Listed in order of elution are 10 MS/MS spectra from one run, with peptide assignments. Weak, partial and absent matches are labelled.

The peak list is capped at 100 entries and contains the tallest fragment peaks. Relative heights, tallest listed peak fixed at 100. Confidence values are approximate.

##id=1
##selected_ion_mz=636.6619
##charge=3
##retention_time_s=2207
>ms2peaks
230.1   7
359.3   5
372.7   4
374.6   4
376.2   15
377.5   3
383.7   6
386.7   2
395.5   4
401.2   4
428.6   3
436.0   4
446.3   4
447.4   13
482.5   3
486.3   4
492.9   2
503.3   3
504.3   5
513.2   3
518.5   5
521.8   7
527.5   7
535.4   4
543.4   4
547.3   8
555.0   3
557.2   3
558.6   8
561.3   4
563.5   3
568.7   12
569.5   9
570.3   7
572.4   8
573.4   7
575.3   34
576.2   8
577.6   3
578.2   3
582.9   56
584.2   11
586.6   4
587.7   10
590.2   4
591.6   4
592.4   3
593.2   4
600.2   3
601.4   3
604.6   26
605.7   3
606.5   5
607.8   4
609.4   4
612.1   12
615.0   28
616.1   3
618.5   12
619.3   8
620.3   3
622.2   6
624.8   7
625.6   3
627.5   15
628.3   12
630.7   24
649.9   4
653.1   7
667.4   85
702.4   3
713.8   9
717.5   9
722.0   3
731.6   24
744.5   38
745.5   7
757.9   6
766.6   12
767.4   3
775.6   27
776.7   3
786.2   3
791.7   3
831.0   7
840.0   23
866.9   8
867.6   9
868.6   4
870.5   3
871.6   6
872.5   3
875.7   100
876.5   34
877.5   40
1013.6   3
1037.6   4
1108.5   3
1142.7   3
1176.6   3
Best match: (+229.16)-ESEPQAAAEPAEAK(+229.16) and a sodium ion in place of a proton (+21.982 Da), position not fixed by the fragments
Estimated probability: 90%
From protein: Brain acid soluble protein 1 (BASP1, P80723) | Residues: 39-52 | Species: Homo sapiens
Matched peaks:
m/z 376.2: y1
m/z 447.4: y2
m/z 744.5: y5
m/z 1037.6: y8
m/z 1108.5: y9
m/z 667.4: y11^2
m/z 775.6: y13^2
m/z 446.3: b2
m/z 575.3: b3
m/z 871.6: b6
m/z 1013.6: b8
m/z 582.9: b9^2
m/z 731.6: b12^2
m/z 877.5: y6-H2O
m/z 547.3: a3
m/z 766.6: y13-H2O^2 or b13^2
m/z 630.7: p-H2O^3
m/z 745.5: y5 isotope
m/z 872.5: b6 isotope

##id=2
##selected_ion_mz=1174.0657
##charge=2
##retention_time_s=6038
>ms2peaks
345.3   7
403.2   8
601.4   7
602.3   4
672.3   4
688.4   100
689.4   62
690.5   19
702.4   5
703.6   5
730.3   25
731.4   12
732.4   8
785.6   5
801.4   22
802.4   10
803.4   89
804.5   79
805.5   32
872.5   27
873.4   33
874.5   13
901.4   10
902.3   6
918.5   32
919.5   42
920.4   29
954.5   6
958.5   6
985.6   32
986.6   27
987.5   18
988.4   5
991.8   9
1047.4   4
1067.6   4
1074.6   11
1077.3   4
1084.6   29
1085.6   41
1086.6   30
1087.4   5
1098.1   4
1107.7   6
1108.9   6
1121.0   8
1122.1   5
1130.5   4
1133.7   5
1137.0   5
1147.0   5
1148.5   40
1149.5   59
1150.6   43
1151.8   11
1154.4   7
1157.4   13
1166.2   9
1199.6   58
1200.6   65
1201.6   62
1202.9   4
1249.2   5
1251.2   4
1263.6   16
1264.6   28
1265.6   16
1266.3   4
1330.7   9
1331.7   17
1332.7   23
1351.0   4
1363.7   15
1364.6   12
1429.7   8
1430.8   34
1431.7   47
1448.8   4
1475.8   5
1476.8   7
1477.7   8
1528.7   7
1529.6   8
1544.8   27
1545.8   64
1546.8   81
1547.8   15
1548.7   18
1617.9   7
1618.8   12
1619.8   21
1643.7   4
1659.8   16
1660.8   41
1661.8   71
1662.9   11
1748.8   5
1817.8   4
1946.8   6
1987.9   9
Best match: (+229.16)-DQQEAALVDMVN(+0.98)DGVEDLR
Estimated probability: 99%
Calculated mass: 2346.1212 Da | Mass error: -1.9 ppm | From protein: Glutathione S-transferase P (GSTP1, P09211) | Residues: 83-101 | Species: Homo sapiens | Stretches of unproven order: G14-E16, D17-R19
Matched peaks:
m/z 403.2: y3
m/z 688.4: y6
m/z 803.4: y7
m/z 918.5: y8
m/z 1148.5: y10
m/z 1263.6: y11
m/z 1475.8: y13
m/z 1546.8: y14
m/z 1617.9: y15
m/z 345.3: b1
m/z 601.4: b3
m/z 730.3: b4
m/z 801.4: b5
m/z 872.5: b6
m/z 985.6: b7
m/z 1084.6: b8
m/z 1199.6: b9
m/z 1330.7: b10
m/z 1429.7: b11
m/z 1544.8: b12
m/z 1659.8: b13
m/z 785.6: y7-H2O
m/z 901.4: y8-NH3
m/z 1130.5: y10-H2O
m/z 1067.6: b8-NH3
m/z 702.4: a4
m/z 731.4: b4 isotope
m/z 802.4: b5 isotope
m/z 902.3: y8-NH3 isotope
m/z 1547.8: y14 isotope

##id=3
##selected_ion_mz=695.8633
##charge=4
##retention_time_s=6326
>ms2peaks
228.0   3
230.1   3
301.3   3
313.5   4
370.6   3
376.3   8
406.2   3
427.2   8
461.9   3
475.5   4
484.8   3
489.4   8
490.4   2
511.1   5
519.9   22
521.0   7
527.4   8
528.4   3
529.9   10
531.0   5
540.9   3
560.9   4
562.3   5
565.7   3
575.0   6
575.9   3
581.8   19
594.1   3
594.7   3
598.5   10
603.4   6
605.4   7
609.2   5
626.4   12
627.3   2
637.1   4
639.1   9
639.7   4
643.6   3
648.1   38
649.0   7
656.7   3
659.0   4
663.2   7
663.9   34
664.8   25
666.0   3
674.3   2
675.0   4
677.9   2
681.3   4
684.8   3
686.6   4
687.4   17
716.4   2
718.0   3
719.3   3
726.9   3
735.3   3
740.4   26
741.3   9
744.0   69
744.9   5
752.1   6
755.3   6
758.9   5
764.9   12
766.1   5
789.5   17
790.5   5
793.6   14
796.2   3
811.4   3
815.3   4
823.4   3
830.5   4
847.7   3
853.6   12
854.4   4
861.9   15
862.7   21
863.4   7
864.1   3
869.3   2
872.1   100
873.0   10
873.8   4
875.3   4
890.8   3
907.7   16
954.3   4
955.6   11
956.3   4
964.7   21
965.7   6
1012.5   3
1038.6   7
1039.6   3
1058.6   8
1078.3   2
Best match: unknown

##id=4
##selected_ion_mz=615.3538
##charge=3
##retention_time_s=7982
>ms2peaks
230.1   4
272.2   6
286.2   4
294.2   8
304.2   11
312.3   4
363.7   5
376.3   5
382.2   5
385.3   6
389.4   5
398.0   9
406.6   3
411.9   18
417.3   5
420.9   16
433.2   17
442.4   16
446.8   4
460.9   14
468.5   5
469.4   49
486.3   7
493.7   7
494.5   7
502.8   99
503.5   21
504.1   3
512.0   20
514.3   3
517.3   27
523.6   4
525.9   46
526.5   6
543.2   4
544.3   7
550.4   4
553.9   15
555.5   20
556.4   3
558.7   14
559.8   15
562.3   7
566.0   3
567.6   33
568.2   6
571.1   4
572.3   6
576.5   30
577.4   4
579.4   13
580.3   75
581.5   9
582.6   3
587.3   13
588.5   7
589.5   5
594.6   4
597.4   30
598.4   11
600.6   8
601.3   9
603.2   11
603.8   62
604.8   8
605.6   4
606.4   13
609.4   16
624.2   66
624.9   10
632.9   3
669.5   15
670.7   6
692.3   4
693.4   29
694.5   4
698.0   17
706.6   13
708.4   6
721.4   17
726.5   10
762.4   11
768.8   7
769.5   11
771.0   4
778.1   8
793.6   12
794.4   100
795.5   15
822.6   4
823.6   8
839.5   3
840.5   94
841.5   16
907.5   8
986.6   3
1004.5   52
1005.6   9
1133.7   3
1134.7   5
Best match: (+229.16)-LVINGNPITIFQ(+0.98)ER
Estimated probability: 99%
Calculated mass: 1843.0406 Da | Mass error: -0.6 ppm | From protein: Glyceraldehyde-3-phosphate dehydrogenase (GAPDH, P04406) | Residues: 67-80 | Species: Homo sapiens | Stretches of unproven order: L1-V2, E13-R14
Matched peaks:
m/z 304.2: y2
m/z 433.2: y3
m/z 580.3: y4
m/z 693.4: y5
m/z 794.4: y6
m/z 398.0: y6^2
m/z 907.5: y7
m/z 1004.5: y8
m/z 502.8: y8^2
m/z 559.8: y9^2
m/z 442.4: b2
m/z 555.5: b3
m/z 669.5: b4
m/z 726.5: b5
m/z 840.5: b6
m/z 469.4: b7^2
m/z 525.9: b8^2
m/z 576.5: b9^2
m/z 632.9: b10^2
m/z 706.6: b11^2
m/z 771.0: b12^2
m/z 286.2: y2-H2O
m/z 562.3: y4-H2O
m/z 986.6: y8-H2O
m/z 579.4: y10-H2O^2
m/z 822.6: b6-H2O
m/z 823.6: b6-NH3
m/z 1133.7: b9-H2O
m/z 1134.7: b9-NH3
m/z 567.6: b9-H2O^2
m/z 624.2: b10-H2O^2
m/z 609.4: p-H2O^3
m/z 556.4: b3 isotope
m/z 581.5: y4 isotope
m/z 694.5: y5 isotope
m/z 795.5: y6 isotope
m/z 841.5: b6 isotope
m/z 1005.6: y8 isotope

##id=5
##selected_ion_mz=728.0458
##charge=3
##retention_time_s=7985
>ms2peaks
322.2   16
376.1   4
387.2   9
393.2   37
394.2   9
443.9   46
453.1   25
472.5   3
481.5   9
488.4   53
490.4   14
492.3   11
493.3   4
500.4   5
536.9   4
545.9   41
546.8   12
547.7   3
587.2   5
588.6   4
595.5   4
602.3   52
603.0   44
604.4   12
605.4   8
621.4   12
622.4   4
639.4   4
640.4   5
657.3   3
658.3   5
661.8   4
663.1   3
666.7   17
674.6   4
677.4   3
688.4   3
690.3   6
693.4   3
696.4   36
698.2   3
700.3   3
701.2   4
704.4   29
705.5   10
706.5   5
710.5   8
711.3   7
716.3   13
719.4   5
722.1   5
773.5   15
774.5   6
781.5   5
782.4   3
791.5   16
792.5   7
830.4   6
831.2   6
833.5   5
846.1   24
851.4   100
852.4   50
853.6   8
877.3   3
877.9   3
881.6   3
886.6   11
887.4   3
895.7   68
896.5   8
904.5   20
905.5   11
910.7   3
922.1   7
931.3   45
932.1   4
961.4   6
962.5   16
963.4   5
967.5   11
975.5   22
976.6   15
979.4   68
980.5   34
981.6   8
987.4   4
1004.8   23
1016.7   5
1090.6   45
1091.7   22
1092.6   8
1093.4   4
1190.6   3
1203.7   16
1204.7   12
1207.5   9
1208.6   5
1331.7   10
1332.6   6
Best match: (+229.16)-VFEVSLADLQN(+0.98)DEVAFR
Estimated probability: 95%
Calculated mass: 2181.1157 Da | Mass error: -0.0 ppm | From protein: Small ribosomal subunit protein eS1 (RPS3A, P61247) | Residues: 66-82 | Species: Homo sapiens | Stretches of unproven order: V1-V4, N11-D12
Matched peaks:
m/z 322.2: y2
m/z 393.2: y3
m/z 492.3: y4
m/z 621.4: y5
m/z 851.4: y7
m/z 979.4: y8
m/z 490.4: y8^2
m/z 1207.5: y10
m/z 696.4: y12^2
m/z 704.4: b4
m/z 791.5: b5
m/z 904.5: b6
m/z 975.5: b7
m/z 488.4: b7^2
m/z 1090.6: b8
m/z 545.9: b8^2
m/z 1203.7: b9
m/z 602.3: b9^2
m/z 1331.7: b10
m/z 666.7: b10^2
m/z 846.1: b13^2
m/z 895.7: b14^2
m/z 931.3: b15^2
m/z 1004.8: b16^2
m/z 833.5: y7-H2O
m/z 961.4: y8-H2O
m/z 962.5: y8-NH3
m/z 481.5: y8-H2O^2
m/z 1190.6: y10-NH3
m/z 773.5: b5-H2O
m/z 604.4: y10^2 or y5-NH3
m/z 886.6: b14-H2O^2 or b6-H2O
m/z 394.2: y3 isotope
m/z 493.3: y4 isotope
m/z 622.4: y5 isotope
m/z 705.5: b4 isotope
m/z 774.5: b5-H2O isotope
m/z 792.5: b5 isotope
m/z 852.4: y7 isotope
m/z 905.5: b6 isotope
m/z 963.4: y8-NH3 isotope
m/z 976.6: b7 isotope
m/z 980.5: y8 isotope
m/z 1091.7: b8 isotope
m/z 1204.7: b9 isotope
m/z 1208.6: y10 isotope
m/z 1332.6: b10 isotope

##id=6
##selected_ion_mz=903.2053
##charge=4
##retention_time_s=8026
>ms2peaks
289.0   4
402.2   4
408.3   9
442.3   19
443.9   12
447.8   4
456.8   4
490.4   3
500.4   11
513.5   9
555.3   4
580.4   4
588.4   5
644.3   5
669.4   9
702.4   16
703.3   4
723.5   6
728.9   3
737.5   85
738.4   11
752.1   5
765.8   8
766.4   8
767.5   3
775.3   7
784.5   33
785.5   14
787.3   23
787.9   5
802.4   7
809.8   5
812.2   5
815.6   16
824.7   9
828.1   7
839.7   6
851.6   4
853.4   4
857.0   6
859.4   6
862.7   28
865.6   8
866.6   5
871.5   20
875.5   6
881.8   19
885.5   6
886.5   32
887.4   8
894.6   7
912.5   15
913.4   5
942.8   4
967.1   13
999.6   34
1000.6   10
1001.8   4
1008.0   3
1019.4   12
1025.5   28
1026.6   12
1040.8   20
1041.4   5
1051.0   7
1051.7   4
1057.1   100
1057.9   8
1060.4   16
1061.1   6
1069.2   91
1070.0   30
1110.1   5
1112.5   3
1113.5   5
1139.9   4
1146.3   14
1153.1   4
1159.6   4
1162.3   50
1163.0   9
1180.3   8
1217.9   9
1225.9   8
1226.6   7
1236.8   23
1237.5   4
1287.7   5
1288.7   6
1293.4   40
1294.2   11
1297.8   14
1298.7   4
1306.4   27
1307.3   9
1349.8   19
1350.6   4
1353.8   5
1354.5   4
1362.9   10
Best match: (+229.16)-ETGANLAIC(+57.02)QWGFDDEANHLLLQN(+0.98)NLPAVR
Estimated probability: 85%
Alternatives: (+229.16)-ETGANLAIC(+57.02)QWGFDDEANHLLLQNN(+0.98)LPAVR 15%
The doubt is over which residue is modified.
Calculated mass: 3608.7885 Da | Mass error: +1.0 ppm | From protein: T-complex protein 1 subunit epsilon (CCT5, P48643) | Residues: 294-323 | Species: Homo sapiens | Stretches of unproven order: E1-A4, D14-L20, P27-R30
Matched peaks for the leading candidate:
m/z 442.3: y4
m/z 555.3: y5
m/z 669.4: y6
m/z 784.5: y7
m/z 912.5: y8
m/z 456.8: y8^2
m/z 1025.5: y9
m/z 513.5: y9^2
m/z 967.1: y17^2
m/z 1040.8: y18^2
m/z 1069.2: y19^2
m/z 1162.3: y20^2
m/z 1306.4: y22^2
m/z 871.5: y22^3
m/z 1362.9: y23^2
m/z 588.4: b4
m/z 702.4: b5
m/z 815.6: b6
m/z 886.5: b7
m/z 443.9: b7^2
m/z 999.6: b8
m/z 500.4: b8^2
m/z 1159.6: b9
m/z 1287.7: b10
m/z 737.5: b11^2
m/z 1236.8: b20^2
m/z 1293.4: b21^2
m/z 1349.8: b22^2
m/z 766.4: y7-H2O
m/z 703.3: b5 isotope
m/z 785.5: y7 isotope
m/z 887.4: b7 isotope
m/z 913.4: y8 isotope
m/z 1000.6: b8 isotope
m/z 1026.6: y9 isotope

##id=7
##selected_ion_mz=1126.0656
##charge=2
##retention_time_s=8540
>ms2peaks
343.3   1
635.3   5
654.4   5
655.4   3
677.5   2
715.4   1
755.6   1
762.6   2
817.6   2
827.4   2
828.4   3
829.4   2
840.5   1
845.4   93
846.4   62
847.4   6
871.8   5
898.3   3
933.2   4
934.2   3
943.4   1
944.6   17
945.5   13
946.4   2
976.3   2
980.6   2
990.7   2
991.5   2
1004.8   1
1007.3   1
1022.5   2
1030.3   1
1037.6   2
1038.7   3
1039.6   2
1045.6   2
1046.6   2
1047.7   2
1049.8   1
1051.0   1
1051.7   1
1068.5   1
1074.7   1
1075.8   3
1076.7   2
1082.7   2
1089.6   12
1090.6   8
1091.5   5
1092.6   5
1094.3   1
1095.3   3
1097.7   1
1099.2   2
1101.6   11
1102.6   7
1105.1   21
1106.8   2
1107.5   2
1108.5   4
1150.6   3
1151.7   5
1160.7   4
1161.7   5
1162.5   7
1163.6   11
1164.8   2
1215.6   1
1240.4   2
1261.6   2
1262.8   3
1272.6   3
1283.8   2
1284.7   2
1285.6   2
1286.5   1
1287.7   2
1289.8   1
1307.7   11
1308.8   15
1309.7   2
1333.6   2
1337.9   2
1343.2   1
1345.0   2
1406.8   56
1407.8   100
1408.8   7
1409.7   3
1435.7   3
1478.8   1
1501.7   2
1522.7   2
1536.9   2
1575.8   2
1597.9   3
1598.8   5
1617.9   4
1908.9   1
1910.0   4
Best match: (+229.16)-IGYNPDTVAFVPISGWNGD
Estimated probability: 90%
Calculated mass: 2250.1160 Da | Mass error: +0.3 ppm | Stretches of unproven order: I1-T7, P12-I13, S14-D19
Matched peaks:
m/z 635.3: y6
m/z 845.4: y8
m/z 944.6: y9
m/z 1162.5: y11
m/z 990.7: b7
m/z 1089.6: b8
m/z 1160.7: b9
m/z 1307.7: b10
m/z 1406.8: b11
m/z 828.4: y8-NH3
m/z 1598.8: b13-H2O
m/z 829.4: y8-NH3 isotope
m/z 846.4: y8 isotope
m/z 945.5: y9 isotope
m/z 991.5: b7 isotope
m/z 1090.6: b8 isotope

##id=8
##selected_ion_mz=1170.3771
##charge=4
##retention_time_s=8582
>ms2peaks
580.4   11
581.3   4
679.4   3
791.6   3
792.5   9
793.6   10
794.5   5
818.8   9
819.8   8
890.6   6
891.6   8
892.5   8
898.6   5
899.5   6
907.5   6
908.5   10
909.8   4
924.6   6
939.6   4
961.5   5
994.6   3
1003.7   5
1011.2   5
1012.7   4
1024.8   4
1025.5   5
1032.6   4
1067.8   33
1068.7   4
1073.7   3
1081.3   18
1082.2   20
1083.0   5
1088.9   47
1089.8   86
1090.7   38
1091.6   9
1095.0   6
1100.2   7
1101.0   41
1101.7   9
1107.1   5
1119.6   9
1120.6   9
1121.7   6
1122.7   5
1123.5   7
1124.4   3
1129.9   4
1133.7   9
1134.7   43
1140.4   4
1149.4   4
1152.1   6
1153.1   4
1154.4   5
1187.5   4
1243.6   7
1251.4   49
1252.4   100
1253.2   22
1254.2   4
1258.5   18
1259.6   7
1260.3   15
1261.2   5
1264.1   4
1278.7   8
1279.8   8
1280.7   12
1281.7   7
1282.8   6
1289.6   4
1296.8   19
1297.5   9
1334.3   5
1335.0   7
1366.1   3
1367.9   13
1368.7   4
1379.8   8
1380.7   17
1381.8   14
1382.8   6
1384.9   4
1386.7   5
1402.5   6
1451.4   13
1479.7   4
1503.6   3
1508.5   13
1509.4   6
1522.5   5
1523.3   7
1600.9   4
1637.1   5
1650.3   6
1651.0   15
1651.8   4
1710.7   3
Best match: (+229.16)-VFTTLVLC(+57.02)DK(+229.16)PLSQDPQDRGPATAEVPYPDDLVGFK(+229.16) selected as M+2
Estimated probability: 90%
Calculated mass: 4675.4816 Da | From protein: Superkiller complex protein 2 (SKIC2, Q15477) | Residues: 870-905 | Species: Homo sapiens | Stretches of unproven order: V1-L5, V6-L7, C8-D9, P11-D15, P16-D18, R19-V26, P27-Y28, P29-D30, G34-K36
Matched peaks:
m/z 580.4: y3
m/z 679.4: y4
m/z 792.5: y5
m/z 907.5: y6
m/z 1119.6: y8
m/z 1379.8: y10
m/z 1081.3: y18^2
m/z 1251.4: y21^2
m/z 1133.7: y27^3
m/z 791.6: b5
m/z 1003.7: b7
m/z 1278.7: b9
m/z 818.8: b10^2
m/z 1088.9: b15^2
m/z 1258.5: b18^2
m/z 1101.7: y8-H2O
m/z 581.3: y3 isotope

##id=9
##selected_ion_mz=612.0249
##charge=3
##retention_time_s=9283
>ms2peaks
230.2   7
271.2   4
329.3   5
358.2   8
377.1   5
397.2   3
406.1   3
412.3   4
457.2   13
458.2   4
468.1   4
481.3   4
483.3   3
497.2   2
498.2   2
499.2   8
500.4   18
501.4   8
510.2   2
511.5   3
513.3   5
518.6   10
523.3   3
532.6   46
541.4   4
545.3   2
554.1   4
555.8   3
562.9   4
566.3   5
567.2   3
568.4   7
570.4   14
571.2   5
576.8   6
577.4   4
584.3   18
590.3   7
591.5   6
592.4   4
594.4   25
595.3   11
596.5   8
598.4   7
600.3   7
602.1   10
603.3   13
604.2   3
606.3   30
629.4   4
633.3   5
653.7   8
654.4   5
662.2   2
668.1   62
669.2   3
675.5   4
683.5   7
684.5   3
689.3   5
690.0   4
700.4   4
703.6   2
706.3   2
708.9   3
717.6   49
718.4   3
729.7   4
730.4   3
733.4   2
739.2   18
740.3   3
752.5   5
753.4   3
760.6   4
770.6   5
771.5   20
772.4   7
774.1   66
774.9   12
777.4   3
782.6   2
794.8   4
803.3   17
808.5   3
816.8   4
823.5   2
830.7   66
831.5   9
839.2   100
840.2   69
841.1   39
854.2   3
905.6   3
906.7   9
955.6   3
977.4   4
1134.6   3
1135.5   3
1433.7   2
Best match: (+229.16)-QVLLSAAEAAEVILR + a sodium ion in place of a proton (+21.982 Da) (site open)
Estimated probability: 90%
From protein: T-complex protein 1 subunit beta (CCT2, P78371) | Residues: 502-516 | Species: Homo sapiens
Matched peaks:
m/z 500.4: y4
m/z 629.4: y5
m/z 700.4: y6
m/z 771.5: y7
m/z 689.3: y13^2
m/z 739.2: y14^2
m/z 358.2: b1
m/z 457.2: b2
m/z 570.4: b3
m/z 770.6: b5
m/z 603.3: b10^2
m/z 668.1: b11^2
m/z 1433.7: b12
m/z 717.6: b12^2
m/z 774.1: b13^2
m/z 830.7: b14^2
m/z 752.5: b5-H2O
m/z 594.4: b10-H2O^2
m/z 532.6: b8^2 or y10^2
m/z 606.3: p-H2O^3
m/z 458.2: b2 isotope
m/z 501.4: y4 isotope
m/z 571.2: b3 isotope
m/z 772.4: y7 isotope

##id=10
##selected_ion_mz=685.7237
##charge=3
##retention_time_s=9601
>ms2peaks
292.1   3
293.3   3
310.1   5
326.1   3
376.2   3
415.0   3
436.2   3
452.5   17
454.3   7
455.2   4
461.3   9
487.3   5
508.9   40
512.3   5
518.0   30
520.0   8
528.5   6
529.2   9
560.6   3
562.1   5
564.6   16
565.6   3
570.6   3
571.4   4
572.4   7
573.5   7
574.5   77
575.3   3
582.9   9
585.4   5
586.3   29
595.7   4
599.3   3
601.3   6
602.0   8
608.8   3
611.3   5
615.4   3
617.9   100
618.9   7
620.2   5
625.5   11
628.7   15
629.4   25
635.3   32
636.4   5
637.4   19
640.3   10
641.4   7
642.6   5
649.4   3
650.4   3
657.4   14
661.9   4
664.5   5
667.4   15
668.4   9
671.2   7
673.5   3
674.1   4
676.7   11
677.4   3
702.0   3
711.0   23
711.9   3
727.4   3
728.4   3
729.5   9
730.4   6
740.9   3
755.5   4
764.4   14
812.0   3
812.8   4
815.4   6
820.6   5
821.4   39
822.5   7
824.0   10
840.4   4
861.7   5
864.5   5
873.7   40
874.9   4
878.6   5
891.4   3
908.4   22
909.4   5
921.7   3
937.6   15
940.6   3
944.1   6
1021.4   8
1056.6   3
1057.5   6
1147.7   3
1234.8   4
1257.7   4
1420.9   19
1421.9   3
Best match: (+229.16)-LAPPLVTLLSGEPEVQY
Estimated probability: 99%
Calculated mass: 2054.1502 Da | Mass error: -0.5 ppm | From protein: AP-2 complex subunit beta (AP2B1, P63010) | Residues: 284-300 | Species: Homo sapiens | Stretches of unproven order: L1-V6, P13-E14
Matched peaks:
m/z 310.1: y2
m/z 635.3: y5
m/z 764.4: y6
m/z 821.4: y7
m/z 908.4: y8
m/z 1021.4: y9
m/z 820.6: b6
m/z 921.7: b7
m/z 461.3: b7^2
m/z 518.0: b8^2
m/z 574.5: b9^2
m/z 1234.8: b10
m/z 617.9: b10^2
m/z 1420.9: b12
m/z 711.0: b12^2
m/z 824.0: b14^2
m/z 873.7: b15^2
m/z 937.6: b16^2
m/z 508.9: b8-H2O^2
m/z 637.4: b11-H2O^2
m/z 636.4: y5 isotope
m/z 822.5: y7 isotope
m/z 909.4: y8 isotope
m/z 1421.9: b12 isotope

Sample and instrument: The biological source of the sample is Homo sapiens. Experimental condition: fraction: 2. Digestion: trypsin. Recorded with CID fragmentation (instrument: Orbitrap Fusion Lumos). Expect fragment mass errors of up to 0.5 m/z.